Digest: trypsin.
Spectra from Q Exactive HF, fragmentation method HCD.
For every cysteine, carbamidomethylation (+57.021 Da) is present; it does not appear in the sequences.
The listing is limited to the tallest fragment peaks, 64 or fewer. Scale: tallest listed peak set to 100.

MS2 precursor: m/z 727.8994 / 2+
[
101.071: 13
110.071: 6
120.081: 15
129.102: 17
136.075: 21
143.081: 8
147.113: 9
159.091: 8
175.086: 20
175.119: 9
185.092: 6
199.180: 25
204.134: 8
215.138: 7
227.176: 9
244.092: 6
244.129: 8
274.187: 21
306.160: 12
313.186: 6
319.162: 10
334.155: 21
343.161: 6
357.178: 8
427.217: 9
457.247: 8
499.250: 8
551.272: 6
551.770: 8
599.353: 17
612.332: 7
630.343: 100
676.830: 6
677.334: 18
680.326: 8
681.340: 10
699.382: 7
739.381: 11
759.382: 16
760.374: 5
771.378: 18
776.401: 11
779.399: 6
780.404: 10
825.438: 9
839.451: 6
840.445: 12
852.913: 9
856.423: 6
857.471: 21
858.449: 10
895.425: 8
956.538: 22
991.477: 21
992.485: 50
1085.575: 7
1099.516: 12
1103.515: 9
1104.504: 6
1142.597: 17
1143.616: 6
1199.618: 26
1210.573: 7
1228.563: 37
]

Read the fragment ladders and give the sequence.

The neutral mass calculated from the precursor m/z 727.8994 and charge 2+ is 1453.784 Da.

y-ion series, C-terminus onward, starting at 19.018 (water plus a proton):
y1 147.113: +128.095 = K
y2 204.134: +57.021 = G
y3 319.162: +115.028 = D
y 630.343: +311.181 = unidentified residues
y 857.471: +227.128 = possibly A + R, or L/I + N, or Q + V
y 956.538: +99.067 = V
y 1085.575: +129.037 = E
y 1142.597: +57.022 = G
y 1199.618: +57.021 = G
Step from the last y ion to MH+: 255.17 = possibly R + V

Take a proton (1.007) as the start and read the b series from the N-terminus:
b2 143.081: +142.074 = maybe A + A
b4 313.186: +170.105 = possibly A + V, or G + L/I
b 499.250: +186.064 = possibly W, or A + D, or E + G
b 825.438: +326.188 = unidentified residues

b 143.081 plus y 1199.618 differs from the neutral mass plus two protons by 113.10 = L/I

So far the sequence reads [142.074 Da]LGGEV[227.128 Da][311.181 Da]DGK, with masses in place of the unread parts. Leu and Ile weigh the same, so both are written L.

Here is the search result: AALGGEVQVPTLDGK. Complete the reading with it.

Gap 142.074 -> AA (142.074)
Gap 227.128 -> QV (227.127)
Gap 311.181 -> PTL (311.185)
Total: 1453.778 Da calculated, 1453.784 Da from the precursor.

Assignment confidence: 0.99
Marked peaks: 147.113: y1, 204.134: y2, 319.162: y3, 630.343: y6, 857.471: y8, 956.538: y9, 1085.575: y10, 1142.597: y11, 1199.618: y12, 143.081: b2, 313.186: b4, 499.250: b6, 825.438: b9, 129.102: y1-H2O, 612.332: y6-H2O, 839.451: y8-H2O, 840.445: y8-NH3, 244.092: GGE internal, 343.161: GGEV internal, 357.178: EVQ internal, 427.217: PTLD internal, 101.071: imm Q